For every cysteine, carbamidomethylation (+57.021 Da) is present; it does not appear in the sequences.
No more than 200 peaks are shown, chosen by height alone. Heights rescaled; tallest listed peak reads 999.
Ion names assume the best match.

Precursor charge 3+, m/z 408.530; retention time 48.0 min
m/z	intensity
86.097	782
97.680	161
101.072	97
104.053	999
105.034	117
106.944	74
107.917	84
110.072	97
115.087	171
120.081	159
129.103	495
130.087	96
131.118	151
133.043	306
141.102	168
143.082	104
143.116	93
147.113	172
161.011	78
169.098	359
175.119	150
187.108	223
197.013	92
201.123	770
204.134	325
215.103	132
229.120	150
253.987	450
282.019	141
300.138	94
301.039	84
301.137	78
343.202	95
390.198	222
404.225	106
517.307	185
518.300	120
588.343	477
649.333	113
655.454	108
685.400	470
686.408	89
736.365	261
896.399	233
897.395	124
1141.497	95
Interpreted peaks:
y1	147.113
y2	204.134
y4	390.198
y5	518.300
y6	649.333
y7	736.365
y8	896.399
b2	215.103
y1-H2O	129.103
y1-NH3	130.087
a2	187.108
imm. L/I	86.097
imm. M	104.053
imm. C(cam)	133.043
y8 M+1	897.395
Assignment: VDLCSMKGEGK - confident, 99%
Mods: only the fixed ones | Molecular formula: C49H86N14O18S2 | Share of listed intensity explained: 45% | Bond coverage: 8 of 10 | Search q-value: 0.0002

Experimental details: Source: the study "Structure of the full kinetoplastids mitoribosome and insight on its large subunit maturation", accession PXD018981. Species in the dataset: Leishmania tarentolae and Trypanosoma cruzi cruzi. The digest was prepared with trypsin. For these measurements the instrument was Q Exactive.